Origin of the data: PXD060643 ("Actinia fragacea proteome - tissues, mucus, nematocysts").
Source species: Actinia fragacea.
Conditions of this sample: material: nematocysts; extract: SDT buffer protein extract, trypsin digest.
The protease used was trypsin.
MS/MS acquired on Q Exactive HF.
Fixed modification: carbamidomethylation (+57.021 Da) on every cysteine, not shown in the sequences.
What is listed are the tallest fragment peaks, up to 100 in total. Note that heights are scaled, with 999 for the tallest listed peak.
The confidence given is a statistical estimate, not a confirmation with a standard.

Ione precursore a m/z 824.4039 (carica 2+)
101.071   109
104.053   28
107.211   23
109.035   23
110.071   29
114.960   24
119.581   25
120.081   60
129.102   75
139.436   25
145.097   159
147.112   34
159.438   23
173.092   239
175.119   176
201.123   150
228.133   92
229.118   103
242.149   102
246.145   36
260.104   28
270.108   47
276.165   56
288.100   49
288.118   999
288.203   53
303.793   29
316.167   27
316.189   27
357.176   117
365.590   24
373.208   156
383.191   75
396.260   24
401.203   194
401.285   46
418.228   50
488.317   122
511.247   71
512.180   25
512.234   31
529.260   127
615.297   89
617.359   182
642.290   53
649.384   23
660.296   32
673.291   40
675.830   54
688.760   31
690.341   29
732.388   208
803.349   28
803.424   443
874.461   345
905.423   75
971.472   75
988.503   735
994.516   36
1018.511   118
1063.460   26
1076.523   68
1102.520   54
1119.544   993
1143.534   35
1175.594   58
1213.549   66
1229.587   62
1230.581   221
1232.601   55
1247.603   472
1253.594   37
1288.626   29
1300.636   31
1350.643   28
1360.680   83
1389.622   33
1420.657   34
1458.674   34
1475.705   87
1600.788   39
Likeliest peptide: TADLQMNAADESLLR
Reliability: near certain, 99%
Other possibilities: none close
Modifications: none
Elemental formula: C67H114N20O26S
Theoretical neutral mass: 1646.7934 Da
Bond coverage: 13 of 14
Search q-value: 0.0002
Stretches of unproven order: T1-A2
Interpreted peaks:
ion	m/z
imm Q	101.071
imm M	104.053
a2	145.097
b2	173.092
y1	175.119
internal SL	201.123
internal DL	229.118
internal LQ	242.149
internal QM	260.104
b3-H2O	270.108
b3	288.118
y2	288.203
internal DLQ	357.176
a4	373.208
b4-H2O	383.191
b4	401.203
y3	401.285
y4	488.317
b5-H2O	511.247
b5-NH3	512.234
b5	529.260
y11-H2O^2	615.297
y5	617.359
b6-H2O	642.290
b6	660.296
y6	732.388
y7	803.424
y8	874.461
y9-NH3	971.472
y9	988.503
y10-NH3	1102.520
y10	1119.544
y11-H2O	1229.587
y11-NH3	1230.581
y11	1247.603
y12	1360.680
y13-NH3	1458.674
y13	1475.705